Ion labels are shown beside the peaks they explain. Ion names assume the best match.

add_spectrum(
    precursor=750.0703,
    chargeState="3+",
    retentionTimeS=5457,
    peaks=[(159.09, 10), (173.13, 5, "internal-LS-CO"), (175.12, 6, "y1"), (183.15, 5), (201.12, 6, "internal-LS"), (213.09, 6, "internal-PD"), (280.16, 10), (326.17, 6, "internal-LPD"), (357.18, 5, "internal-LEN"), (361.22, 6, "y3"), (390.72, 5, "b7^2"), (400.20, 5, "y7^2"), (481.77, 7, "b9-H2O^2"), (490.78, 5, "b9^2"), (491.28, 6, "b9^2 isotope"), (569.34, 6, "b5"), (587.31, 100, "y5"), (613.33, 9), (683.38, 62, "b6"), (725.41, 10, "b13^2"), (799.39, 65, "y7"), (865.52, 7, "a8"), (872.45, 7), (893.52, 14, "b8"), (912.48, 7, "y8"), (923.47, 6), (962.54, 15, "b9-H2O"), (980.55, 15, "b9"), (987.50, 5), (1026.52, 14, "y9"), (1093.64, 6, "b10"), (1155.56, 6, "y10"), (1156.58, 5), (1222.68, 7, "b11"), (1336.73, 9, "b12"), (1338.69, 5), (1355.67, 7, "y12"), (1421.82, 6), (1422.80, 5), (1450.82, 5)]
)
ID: RLEGLNPLSLENLPDPEVSR [firm]
Calculated monoisotopic mass: 2247.1859 Da; Precursor mass error: +1.4 ppm; Measured neutral mass: 2247.189 Da; Order taken from the database: R1-L5, P14-D15, P16-E17, V18-S19

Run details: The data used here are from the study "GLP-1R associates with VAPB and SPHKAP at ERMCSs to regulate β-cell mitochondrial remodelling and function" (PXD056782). The sample originates from Rattus norvegicus. The sample: material: beta cell line (insulinoma cells); extract: anti-FLAG co-immunoprecipitate, on-bead tryptic digest. Protease: trypsin. Fragmentation by HCD; spectra measured on Q Exactive.